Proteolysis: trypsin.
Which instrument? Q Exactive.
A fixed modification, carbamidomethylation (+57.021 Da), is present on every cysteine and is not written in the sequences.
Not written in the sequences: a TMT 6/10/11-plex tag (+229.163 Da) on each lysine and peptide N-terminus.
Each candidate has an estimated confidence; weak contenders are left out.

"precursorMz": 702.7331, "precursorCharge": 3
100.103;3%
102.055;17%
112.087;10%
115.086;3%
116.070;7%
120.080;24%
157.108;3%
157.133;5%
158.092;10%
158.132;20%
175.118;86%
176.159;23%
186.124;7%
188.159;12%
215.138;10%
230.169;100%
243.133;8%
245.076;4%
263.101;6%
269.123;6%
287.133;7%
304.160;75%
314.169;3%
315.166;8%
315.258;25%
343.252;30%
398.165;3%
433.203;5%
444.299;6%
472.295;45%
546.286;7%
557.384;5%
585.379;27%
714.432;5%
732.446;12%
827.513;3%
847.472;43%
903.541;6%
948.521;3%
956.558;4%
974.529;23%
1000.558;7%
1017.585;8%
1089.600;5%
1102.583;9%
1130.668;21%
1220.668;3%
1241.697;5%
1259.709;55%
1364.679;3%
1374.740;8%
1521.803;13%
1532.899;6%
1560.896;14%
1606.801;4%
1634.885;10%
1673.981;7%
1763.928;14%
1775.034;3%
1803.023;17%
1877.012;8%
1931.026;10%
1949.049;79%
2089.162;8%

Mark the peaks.
102.055 imm. E, 112.087 imm. R-NH3, 120.080 imm. F, 157.108 y(1)-H2O, 158.092 y(1)-NH3, 175.118 y(1), 215.138 internal EI-CO, 230.169 cleaved tag, 243.133 internal EI, 245.076 internal DE, 263.101 internal FD, 287.133 y(2)-NH3, 304.160 y(2), 315.258 a(1), 343.252 b(1), 433.203 y(3), 444.299 a(2), 472.295 b(2), 546.286 y(4), 557.384 a(3), 585.379 b(3), 714.432 b(4)-H2O, 732.446 b(4), 847.472 b(5), 903.541 y(5), 1000.558 y(6)-NH3, 1017.585 y(6), 1089.600 b(7), 1130.668 y(7), 1241.697 y(8)-H2O, 1259.709 y(8), 1374.740 y(9), 1521.803 y(10), 1532.899 a(9), 1560.896 b(9), 1634.885 y(11), 1673.981 b(10), 1763.928 y(12), 1775.034 a(11), 1803.023 b(11)

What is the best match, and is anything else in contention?
IEIFDELNKLEER
Estimated confidence: 99%

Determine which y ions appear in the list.
y1, y2, y3, y4, y5, y6, y7, y8, y9, y10, y11 and y12.

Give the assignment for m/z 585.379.
Peak at m/z 585.379, assigned b(3): the first 3 residues (IEI), charge 1+.